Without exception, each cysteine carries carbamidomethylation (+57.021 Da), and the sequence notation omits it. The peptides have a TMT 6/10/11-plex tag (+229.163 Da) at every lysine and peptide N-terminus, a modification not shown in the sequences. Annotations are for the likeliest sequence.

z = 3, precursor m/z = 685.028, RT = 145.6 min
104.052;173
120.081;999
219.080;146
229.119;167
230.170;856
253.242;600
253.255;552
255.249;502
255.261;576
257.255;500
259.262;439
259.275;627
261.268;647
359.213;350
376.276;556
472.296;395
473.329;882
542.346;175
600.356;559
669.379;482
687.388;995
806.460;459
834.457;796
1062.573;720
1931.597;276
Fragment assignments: 104.05 Imm-M | 120.08 Imm-F | 229.12 internal ID | 230.17 tag ion | 359.21 b1 | 376.28 y1 | 472.30 b2 | 473.33 y2 | 542.35 y3-H2O | 600.36 b3 | 669.38 b4-H2O | 687.39 b4 | 806.46 a5 | 834.46 b5 | 1062.57 b7
Putative IDs:
1) ELQSFIDMGENSPK	0.99
Chemical formula: C84[13C]8H147N19[15N]2O29S
Calculated mass: 2052.0603 Da
Intensity explained: 64%
Backbone bonds with an ion: 8 of 13
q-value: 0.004
Protein: Enoyl reductase (ER) domain-containing protein (MGAL_10B037349, A0A8B6CCE9)

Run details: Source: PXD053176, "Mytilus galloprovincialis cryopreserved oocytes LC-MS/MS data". The sample analysed here came from Mytilus galloprovincialis. Proteins were digested with trypsin. Note that the instrument was LTQ Orbitrap Elite.